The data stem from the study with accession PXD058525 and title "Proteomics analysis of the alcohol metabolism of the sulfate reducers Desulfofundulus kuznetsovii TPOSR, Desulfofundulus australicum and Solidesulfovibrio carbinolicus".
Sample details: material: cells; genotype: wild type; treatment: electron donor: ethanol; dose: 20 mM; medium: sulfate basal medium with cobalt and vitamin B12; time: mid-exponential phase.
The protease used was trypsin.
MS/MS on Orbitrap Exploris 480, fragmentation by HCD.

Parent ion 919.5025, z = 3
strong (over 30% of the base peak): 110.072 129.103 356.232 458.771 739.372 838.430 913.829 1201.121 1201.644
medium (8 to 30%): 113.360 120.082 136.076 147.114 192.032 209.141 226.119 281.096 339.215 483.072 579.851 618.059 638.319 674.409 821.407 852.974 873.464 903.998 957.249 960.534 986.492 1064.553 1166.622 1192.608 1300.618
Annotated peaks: {"147.114": "y1 +K", "638.319": "y5", "739.372": "y6 +T", "838.430": "y7 +V", "1166.622": "y10 +NTI", "1201.121": "y22++", "356.232": "b3 +KNI", "458.771": "b9++", "852.974": "b16++", "129.103": "y1-H2O", "821.407": "y7-NH3", "1192.608": "y22-NH3++", "226.119": "b2-NH3", "913.829": "p-NH3+++", "110.072": "immonium H", "120.082": "immonium F"}
Leading candidate: KNIPVGVAHIQATFNNTIVTFTDQK (0.90)
Modified residues: none
Elemental formula: C124H198N34O37
Calculated mass: 2755.4657 Da
Stretches of unproven order: K1-I3, P4-H9, I10-N15, T17-I18, F21-Q24